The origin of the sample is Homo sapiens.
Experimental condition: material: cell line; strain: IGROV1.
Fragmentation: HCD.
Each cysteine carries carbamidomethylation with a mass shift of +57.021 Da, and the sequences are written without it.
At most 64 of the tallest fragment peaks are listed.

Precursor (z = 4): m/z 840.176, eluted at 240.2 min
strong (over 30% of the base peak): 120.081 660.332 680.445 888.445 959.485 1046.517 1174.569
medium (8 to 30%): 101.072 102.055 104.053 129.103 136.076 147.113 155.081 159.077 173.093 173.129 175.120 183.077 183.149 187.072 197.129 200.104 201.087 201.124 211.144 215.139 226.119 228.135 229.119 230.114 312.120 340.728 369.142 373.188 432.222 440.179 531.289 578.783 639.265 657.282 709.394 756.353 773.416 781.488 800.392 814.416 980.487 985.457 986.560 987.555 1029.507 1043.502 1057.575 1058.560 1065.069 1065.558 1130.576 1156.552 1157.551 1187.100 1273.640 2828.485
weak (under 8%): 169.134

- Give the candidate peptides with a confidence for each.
  1. EAEGAQAVTQLMVDRLPQFVQSADLEVQER (prob. 99%)

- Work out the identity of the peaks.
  {"175.12": "y1", "432.22": "y3", "531.29": "y4", "660.33": "y5", "773.42": "y6", "888.45": "y7", "959.49": "y8", "1046.52": "y9", "1174.57": "y10", "1273.64": "y11", "1130.58": "y19^2+", "201.09": "b2", "657.28": "b7", "756.35": "b8", "985.46": "b10", "800.39": "b15^2+", "1156.55": "y10-H2O", "1157.55": "y10-NH3", "578.78": "y10-H2O^2+", "814.42": "y14-H2O^2+", "183.08": "b2-H2O", "312.12": "b3-H2O", "369.14": "b4-H2O", "440.18": "b5-H2O", "639.27": "b7-H2O", "102.06": "a1", "173.09": "a2", "159.08": "SA internal", "173.13": "VT-CO internal", "183.15": "LP-CO internal", "187.07": "EG internal", "200.10": "AQ internal", "201.12": "VT internal", "211.14": "LP internal", "226.12": "PQ internal", "228.14": "VQ internal", "229.12": "DL internal", "230.11": "TQ internal", "373.19": "QLM internal", "101.07": "immonium Q", "104.05": "immonium M", "120.08": "immonium F"}